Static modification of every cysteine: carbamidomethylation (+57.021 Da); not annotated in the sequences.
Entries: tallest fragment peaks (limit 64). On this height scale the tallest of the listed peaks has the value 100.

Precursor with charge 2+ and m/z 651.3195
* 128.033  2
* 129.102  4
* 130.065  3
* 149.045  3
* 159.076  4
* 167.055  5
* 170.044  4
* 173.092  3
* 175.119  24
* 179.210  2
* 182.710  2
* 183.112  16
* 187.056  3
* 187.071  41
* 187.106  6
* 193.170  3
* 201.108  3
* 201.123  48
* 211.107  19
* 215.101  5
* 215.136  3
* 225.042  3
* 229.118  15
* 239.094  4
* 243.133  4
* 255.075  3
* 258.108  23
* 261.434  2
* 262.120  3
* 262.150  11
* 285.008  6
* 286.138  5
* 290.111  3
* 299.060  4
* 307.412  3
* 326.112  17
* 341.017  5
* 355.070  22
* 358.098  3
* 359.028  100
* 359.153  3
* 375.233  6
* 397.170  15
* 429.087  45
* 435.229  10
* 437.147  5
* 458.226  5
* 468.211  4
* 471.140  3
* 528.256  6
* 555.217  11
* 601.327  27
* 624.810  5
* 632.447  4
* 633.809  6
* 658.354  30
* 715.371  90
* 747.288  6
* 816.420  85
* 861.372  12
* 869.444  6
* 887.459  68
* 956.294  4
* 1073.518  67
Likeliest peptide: EVGEATGGPELSGV, probability 90%
Mods: none
Calculated mass: 1300.6147 Da
Error: +7.5 ppm
Share of listed intensity explained: 51%
Backbone bonds with an ion: 8 of 13
From protein: Brevican core protein (BCAN, Q96GW7)
Position in protein: 564-577
Organism: Homo sapiens
Neutral mass: 1300.624 Da
Residues the ladder does not order: E1-V2, P9-E10, L11-V14
Peak labels:
* 128.033  2 "?"
* 129.102  4 "?"
* 130.065  3 "?"
* 149.045  3 "?"
* 159.076  4 "?"
* 167.055  5 "?"
* 170.044  4 "?"
* 173.092  3 "internal AT"
* 175.119  24 "?"
* 179.210  2 "?"
* 182.710  2 "?"
* 183.112  16 "?"
* 187.056  3 "?"
* 187.071  41 "?"
* 187.106  6 "?"
* 193.170  3 "?"
* 201.108  3 "?"
* 201.123  48 "a2"
* 211.107  19 "b2-H2O"
* 215.101  5 "?"
* 215.136  3 "?"
* 225.042  3 "?"
* 229.118  15 "b2"
* 239.094  4 "?"
* 243.133  4 "?"
* 255.075  3 "?"
* 258.108  23 "?"
* 261.434  2 "?"
* 262.120  3 "?"
* 262.150  11 "?"
* 285.008  6 "?"
* 286.138  5 "b3"
* 290.111  3 "?"
* 299.060  4 "?"
* 307.412  3 "?"
* 326.112  17 "?"
* 341.017  5 "?"
* 355.070  22 "?"
* 358.098  3 "?"
* 359.028  100 "?"
* 359.153  3 "?"
* 375.233  6 "y4"
* 397.170  15 "b4-H2O"
* 429.087  45 "?"
* 435.229  10 "?"
* 437.147  5 "?"
* 458.226  5 "?"
* 468.211  4 "b5-H2O"
* 471.140  3 "?"
* 528.256  6 "?"
* 555.217  11 "?"
* 601.327  27 "y6"
* 624.810  5 "?"
* 632.447  4 "?"
* 633.809  6 "?"
* 658.354  30 "y7"
* 715.371  90 "y8"
* 747.288  6 "?"
* 816.420  85 "y9"
* 861.372  12 "?"
* 869.444  6 "y10-H2O"
* 887.459  68 "y10"
* 956.294  4 "?"
* 1073.518  67 "y12"

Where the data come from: The sample comes from Homo sapiens. The spectra were recorded with HCD fragmentation.